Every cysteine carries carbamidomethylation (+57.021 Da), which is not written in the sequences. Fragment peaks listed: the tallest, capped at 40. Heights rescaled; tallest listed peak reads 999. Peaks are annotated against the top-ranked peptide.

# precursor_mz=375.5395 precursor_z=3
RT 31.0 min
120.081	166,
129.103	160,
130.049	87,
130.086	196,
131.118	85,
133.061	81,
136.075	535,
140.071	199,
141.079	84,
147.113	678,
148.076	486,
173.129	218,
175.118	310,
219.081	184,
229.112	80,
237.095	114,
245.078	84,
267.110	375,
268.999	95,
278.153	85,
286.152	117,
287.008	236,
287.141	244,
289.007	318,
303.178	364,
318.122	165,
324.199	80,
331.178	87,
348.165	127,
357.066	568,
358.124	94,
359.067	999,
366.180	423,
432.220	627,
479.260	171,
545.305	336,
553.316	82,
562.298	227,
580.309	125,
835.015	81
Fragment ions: y1 +R at 175.118, y2 +Q at 303.178, y3 +E at 432.220, y4 +L at 545.305, b2 +HE at 267.110, b3 +V at 366.180, b4 +L at 479.260, b5 +T at 580.309, y2-17 at 286.152, b3-18 at 348.165, b5-18 at 562.298
First choice: HEVLTLEQR - secure, 99%
Chemical formula: C48H81N15O16
Mass error: -1.7 ppm
Intensity explained: 33%
Bond coverage: 7 of 8
Taxon: Aspergillus oryzae
Termini: one end was not made by the enzyme

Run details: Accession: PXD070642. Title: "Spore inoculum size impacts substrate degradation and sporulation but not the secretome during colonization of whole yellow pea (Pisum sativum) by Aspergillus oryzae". Organisms in this study: Lathyrus oleraceus and Aspergillus oryzae RIB40. Proteolysis: trypsin. Measured on Orbitrap Exploris 480.